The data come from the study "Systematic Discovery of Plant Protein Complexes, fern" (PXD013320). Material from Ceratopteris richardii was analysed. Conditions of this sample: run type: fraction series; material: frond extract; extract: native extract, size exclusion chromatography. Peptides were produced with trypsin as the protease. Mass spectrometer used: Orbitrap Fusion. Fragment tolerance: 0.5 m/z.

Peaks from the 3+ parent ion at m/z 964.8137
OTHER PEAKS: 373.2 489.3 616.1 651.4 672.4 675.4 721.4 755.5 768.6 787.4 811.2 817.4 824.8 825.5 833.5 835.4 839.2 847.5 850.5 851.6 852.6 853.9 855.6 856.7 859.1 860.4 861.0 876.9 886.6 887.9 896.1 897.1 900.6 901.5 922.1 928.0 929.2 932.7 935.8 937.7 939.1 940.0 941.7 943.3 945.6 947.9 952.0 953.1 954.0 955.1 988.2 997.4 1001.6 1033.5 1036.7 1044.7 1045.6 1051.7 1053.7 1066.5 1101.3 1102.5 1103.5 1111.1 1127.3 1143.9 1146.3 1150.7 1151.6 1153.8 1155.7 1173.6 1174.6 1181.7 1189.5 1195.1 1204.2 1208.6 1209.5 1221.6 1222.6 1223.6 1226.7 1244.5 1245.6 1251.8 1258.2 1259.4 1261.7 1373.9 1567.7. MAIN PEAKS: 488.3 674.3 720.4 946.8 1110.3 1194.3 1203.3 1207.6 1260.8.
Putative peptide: RPASNMDPYVVASM(+15.99)IAATTILWDPEK
Confidence: very likely, 95%
Modifications: oxidation on M14 | Theoretical neutral mass: 2891.4198 Da | Cleavages seen: 10 of 25 | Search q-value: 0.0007 | Protein match: Glutamine synthetase (KP509_26G044000, A0A8T2RN05) | Protein positions: 332-357 | Species: Ceratopteris richardii | Neutral mass: 2891.419 Da
Identified fragments:
- y3, 373.2
- y4, 488.3
- y4 M+1, 489.3
- y5, 674.3
- y5 M+1, 675.4
- y6, 787.4
- b15++, 824.8
- b16++, 860.4
- b17++, 896.1
- y7, 900.6
- y7 M+1, 901.5
- b18-H2O++, 937.7
- b18++, 946.8
- b19-H2O++, 988.2
- y8, 1001.6
- b20-H2O++, 1044.7
- b20++, 1053.7
- b21-H2O++, 1101.3
- y9, 1102.5
- y9 M+1, 1103.5
- b21++, 1110.3
- y10-H2O, 1155.7
- y10, 1173.6
- y10 M+1, 1174.6
- b22-H2O++, 1194.3
- b22++, 1203.3
- y11-H2O, 1226.7
- y11, 1244.5
- y11 M+1, 1245.6
- b23++, 1260.8
- b25++, 1373.9